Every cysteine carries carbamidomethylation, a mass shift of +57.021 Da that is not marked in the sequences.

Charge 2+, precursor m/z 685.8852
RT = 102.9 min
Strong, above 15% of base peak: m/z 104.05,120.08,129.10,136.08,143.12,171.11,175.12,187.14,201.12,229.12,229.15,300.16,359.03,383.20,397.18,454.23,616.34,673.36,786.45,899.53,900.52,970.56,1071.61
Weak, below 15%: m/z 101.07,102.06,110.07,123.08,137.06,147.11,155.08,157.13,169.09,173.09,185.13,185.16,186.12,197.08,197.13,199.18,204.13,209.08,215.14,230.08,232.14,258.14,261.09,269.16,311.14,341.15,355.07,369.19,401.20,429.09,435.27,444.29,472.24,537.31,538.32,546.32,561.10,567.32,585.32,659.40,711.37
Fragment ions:
* 175.12 = y1
* 232.14 = y2
* 444.29 = y4
* 616.34 = y6
* 673.36 = y7
* 786.45 = y8
* 899.53 = y9
* 970.56 = y10
* 1071.61 = y11
* 229.12 = b2
* 300.16 = b3
* 401.20 = b4
* 472.24 = b5
* 585.32 = b6
* 383.20 = b4-H2O
* 454.23 = b5-H2O
* 567.32 = b6-H2O
* 201.12 = a2
* 143.12 = LG-CO internal
* 155.08 = AT-H2O internal
* 157.13 = LA-CO internal
* 171.11 = LG internal
* 173.09 = AT internal
* 185.13 = LA internal
* 230.08 = GGD internal
Possible peptides: {"DLATALLGGDVIGR": "99%"}
Precursor error: -0.5 ppm | Explained intensity: 54% | Cleavages seen: 10 of 13 | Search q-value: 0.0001 | Source protein: Uncharacterized protein (GL50803_00113722, A8B3H3) | Precursor neutral mass: 1369.756 Da

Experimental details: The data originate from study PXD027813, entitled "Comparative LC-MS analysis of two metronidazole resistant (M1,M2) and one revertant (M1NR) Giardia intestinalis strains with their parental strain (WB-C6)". Sample origin: Giardia lamblia ATCC 50803. The sample: material: trophozoite cells; medium: TYI-S-33; strain: WB-C6; genotype: parental, metronidazole sensitive. The enzyme used for digestion was trypsin. How were the spectra acquired? On Q Exactive Plus, using HCD.